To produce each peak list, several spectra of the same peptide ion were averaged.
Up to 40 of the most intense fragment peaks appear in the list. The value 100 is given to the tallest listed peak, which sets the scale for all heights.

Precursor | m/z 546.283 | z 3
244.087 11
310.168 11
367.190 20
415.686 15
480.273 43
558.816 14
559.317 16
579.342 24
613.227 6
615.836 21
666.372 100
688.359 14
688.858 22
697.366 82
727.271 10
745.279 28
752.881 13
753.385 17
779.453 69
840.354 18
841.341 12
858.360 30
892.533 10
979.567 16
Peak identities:
  244.087 b2
  310.168 y2
  367.190 y3
  480.273 y4
  558.816 y10(2+)
  559.317 y10(2+) M+1
  579.342 y5
  615.836 y11(2+)
  666.372 y6
  688.359 y12-18(2+)
  688.858 y12-17(2+)
  697.366 y12(2+)
  727.271 b6-18
  745.279 b6
  752.881 y13-17(2+)
  753.385 y13-17(2+) M+1
  779.453 y7
  840.354 b7-18
  841.341 b7-17
  858.360 b7
  892.533 y8
  979.567 y9
Putative IDs:
  DQYNHSILSVIGYK, probability 0.99
Modifications: none
Formula: C74H113N19O23
Calculated monoisotopic mass: 1635.8257 Da
Matched intensity: 96%
Bonds covered: 11 of 13
Order not shown by the fragments: D1-Q2, Y13-K14

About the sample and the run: The sample derives from Zea mays. Method used for fragmentation: CID.